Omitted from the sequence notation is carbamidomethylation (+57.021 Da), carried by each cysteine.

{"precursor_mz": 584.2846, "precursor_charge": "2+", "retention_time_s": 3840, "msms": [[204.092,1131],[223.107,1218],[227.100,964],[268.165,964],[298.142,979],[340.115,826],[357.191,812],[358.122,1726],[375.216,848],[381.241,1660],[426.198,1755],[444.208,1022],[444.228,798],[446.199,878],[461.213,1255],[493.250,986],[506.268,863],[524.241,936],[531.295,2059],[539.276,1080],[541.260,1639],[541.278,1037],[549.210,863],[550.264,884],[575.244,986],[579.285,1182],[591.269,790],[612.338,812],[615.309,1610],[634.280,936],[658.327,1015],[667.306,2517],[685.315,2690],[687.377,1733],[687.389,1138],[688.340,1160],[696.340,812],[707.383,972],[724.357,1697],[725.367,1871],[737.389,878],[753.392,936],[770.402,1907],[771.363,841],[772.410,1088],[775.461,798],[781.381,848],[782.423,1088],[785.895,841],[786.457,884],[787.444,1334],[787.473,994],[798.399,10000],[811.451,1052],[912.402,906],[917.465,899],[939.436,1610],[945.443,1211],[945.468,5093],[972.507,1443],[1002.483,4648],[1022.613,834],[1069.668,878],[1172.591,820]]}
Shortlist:
1. KEGEPGSLFGF (very strong)
Monoisotopic mass: 1166.5608 Da; Bond coverage: 6 of 10; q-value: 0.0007; Source protein: Integrin alpha-7 (ITGA7, Q13683); Precursor neutral mass: 1166.555 Da
Annotated peaks:
* 223.107 = y2
* 298.142 = b3-NH3
* 426.198 = b4-H2O
* 444.208 = b4
* 541.260 = b5
* 667.306 = b7-H2O
* 685.315 = b7
* 770.402 = a8
* 798.399 = b8
* 917.465 = a9
* 945.468 = b9
* 1002.483 = b10

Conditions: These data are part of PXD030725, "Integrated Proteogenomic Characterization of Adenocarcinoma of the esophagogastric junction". The biological material was derived from Homo sapiens. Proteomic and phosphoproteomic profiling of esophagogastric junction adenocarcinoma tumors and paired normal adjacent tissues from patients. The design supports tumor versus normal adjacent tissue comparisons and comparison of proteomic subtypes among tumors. The proteins were cleaved with trypsin. Spectrometer: autoflex.